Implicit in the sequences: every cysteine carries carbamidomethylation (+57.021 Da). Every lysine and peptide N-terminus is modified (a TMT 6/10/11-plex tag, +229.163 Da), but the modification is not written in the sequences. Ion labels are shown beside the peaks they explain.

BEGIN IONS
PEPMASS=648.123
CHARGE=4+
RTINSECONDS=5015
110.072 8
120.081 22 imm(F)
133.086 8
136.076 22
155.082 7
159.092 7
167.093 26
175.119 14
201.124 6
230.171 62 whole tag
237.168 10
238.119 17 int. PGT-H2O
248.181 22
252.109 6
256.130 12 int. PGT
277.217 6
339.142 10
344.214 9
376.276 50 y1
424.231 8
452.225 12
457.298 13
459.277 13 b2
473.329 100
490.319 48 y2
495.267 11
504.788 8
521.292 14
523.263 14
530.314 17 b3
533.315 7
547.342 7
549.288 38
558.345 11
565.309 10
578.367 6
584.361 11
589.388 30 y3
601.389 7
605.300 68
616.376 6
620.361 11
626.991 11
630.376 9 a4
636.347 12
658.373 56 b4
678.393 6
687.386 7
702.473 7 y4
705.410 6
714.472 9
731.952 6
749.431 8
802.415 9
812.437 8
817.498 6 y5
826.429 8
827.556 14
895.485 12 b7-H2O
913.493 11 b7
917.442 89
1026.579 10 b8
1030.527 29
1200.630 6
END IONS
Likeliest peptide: TQAQPGTLLLFGAGSTDIVNK (99%)
Modified residues: only the fixed ones
Chemical formula: C110[13C]8H195N27[15N]2O35
Theoretical neutral mass: 2588.4579 Da
Intensity explained: 34%
Bond coverage: 10 of 20
Measured neutral mass: 2588.463 Da

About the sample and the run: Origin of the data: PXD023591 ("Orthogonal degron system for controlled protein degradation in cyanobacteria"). The sample was taken from Synechococcus elongatus PCC 7942 = FACHB-805. Recorded for this sample: strain: PCC 7942; method: TMT labelling, nanoLC-MS/MS Q Exactive HF-X, HCD DDA; mixed conditions: uninduced, 2 h induced, 4 h induced degron system (3 replicates each). Protease used: trypsin.